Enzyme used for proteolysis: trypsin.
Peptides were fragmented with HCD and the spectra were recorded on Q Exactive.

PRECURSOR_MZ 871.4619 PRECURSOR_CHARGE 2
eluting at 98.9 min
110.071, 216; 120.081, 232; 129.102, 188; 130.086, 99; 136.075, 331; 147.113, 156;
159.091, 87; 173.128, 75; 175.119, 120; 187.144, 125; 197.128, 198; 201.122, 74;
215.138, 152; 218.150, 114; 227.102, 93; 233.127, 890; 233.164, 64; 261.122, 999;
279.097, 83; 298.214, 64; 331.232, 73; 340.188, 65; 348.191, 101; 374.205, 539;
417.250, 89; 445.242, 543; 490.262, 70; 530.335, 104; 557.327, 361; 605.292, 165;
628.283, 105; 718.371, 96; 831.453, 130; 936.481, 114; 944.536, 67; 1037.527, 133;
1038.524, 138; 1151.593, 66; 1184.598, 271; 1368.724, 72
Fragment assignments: 147.113 is y1 +K, 218.150 is y2 +A, 331.232 is y3 +L, 557.327 is y5 +PE, 936.481 is y9, 1037.527 is y10 +T, 1184.598 is y11 +F, 1368.724 is y13 +AI, 261.122 is b2 +PY, 374.205 is b3 +L, 445.242 is b4 +A, 129.102 is y1-H2O, 130.086 is y1-NH3, 201.122 is y2-NH3, 233.127 is a2, 417.250 is a4, 227.102 is internal PE, 298.214 is internal LAI, 348.191 is internal YLA, 110.071 is immonium H, 120.081 is immonium F, 136.075 is immonium Y, 1038.524 is y10 iso1
Ranked matches:
- PYLAIFTGNAHPELAK - 99%
Precursor error: -6.1 ppm; Intensity explained: 77%; Cleavages seen: 10 of 15; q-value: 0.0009; Neutral mass: 1740.909 Da; Order not shown by the fragments: P1-Y2, G8-H11, P12-E13